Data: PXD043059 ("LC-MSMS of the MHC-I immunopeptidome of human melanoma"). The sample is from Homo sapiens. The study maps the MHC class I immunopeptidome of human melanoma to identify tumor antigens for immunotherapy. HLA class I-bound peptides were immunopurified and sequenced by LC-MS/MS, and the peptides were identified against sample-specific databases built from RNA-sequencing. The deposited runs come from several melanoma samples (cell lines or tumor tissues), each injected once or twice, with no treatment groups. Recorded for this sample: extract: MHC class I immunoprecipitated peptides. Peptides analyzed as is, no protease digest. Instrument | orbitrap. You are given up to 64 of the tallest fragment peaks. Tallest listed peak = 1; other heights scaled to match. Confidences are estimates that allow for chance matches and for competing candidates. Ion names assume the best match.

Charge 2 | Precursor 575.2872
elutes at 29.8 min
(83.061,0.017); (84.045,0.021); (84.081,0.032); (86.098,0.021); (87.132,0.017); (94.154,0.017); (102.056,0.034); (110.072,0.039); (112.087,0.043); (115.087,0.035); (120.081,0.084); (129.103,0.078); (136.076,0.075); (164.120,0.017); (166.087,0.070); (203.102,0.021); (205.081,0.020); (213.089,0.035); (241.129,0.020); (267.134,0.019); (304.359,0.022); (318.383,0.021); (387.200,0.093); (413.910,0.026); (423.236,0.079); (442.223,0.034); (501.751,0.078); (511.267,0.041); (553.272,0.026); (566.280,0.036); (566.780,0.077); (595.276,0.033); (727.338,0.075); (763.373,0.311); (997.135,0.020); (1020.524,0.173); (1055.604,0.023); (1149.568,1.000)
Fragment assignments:
166.087  y1 +F
267.134  y2 +T
423.236  y3 +R
763.373  y7
1020.524  y9 +TR
387.200  b3 +ETR
727.338  b7
442.223  b8 2+ +R
213.089  b2-H2O
102.056  a1
203.102  a2
566.280  precursor-H2O 2+
1149.568  precursor
84.045  immonium E-H2O
112.087  immonium R-NH3
120.081  immonium F
Possible sequences:
1. ETRPAGDRTF	very strong
Mods: none
Monoisotopic mass: 1148.5574 Da
Precursor mass error: +2.1 ppm
Backbone bonds with an ion: 5 of 9
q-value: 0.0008
Protein: HLA class I histocompatibility antigen, B alpha chain (HLA-B, P01889)
Location: 256-265
Observed mass: 1148.560 Da
Order not shown by the fragments: T2-R3, P4-D7